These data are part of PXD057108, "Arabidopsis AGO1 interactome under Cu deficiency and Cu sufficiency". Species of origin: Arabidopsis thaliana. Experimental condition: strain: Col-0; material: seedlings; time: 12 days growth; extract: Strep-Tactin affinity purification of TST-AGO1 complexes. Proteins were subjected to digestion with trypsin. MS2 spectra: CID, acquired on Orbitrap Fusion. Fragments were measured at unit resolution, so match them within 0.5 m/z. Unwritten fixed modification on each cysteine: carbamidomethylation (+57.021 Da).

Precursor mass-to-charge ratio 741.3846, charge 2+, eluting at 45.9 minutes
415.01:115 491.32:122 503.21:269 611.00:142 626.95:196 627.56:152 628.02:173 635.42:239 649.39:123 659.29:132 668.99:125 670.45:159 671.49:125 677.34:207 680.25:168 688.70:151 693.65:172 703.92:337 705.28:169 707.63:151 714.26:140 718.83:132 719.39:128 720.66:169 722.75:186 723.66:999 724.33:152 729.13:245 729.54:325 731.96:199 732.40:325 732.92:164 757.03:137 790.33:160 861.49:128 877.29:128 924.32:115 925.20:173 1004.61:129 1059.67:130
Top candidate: LVFSSSALGETTNR (prob. 0.90)
PTMs: none
Elemental formula: C63H104N18O23
Calculated monoisotopic mass: 1480.7522 Da
Matched intensity: 17%
Cleavages seen: 5 of 13
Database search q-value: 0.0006
Observed mass: 1480.755 Da
Residues the ladder does not order: L1-V2, F3-S6, G9-E10, T11-R14
Peak assignments:
415.01 115 ?
491.32 122 y4
503.21 269 ?
611.00 142 ?
626.95 196 ?
627.56 152 ?
628.02 173 ?
635.42 239 y12 2+
649.39 123 ?
659.29 132 y6-H2O
668.99 125 ?
670.45 159 ?
671.49 125 ?
677.34 207 y6
680.25 168 ?
688.70 151 ?
693.65 172 ?
703.92 337 ?
705.28 169 ?
707.63 151 ?
714.26 140 ?
718.83 132 ?
719.39 128 ?
720.66 169 ?
722.75 186 ?
723.66 999 ?
724.33 152 ?
729.13 245 ?
729.54 325 ?
731.96 199 ?
732.40 325 precursor-H2O 2+
732.92 164 ?
757.03 137 ?
790.33 160 y7
861.49 128 y8
877.29 128 ?
924.32 115 ?
925.20 173 ?
1004.61 129 ?
1059.67 130 ?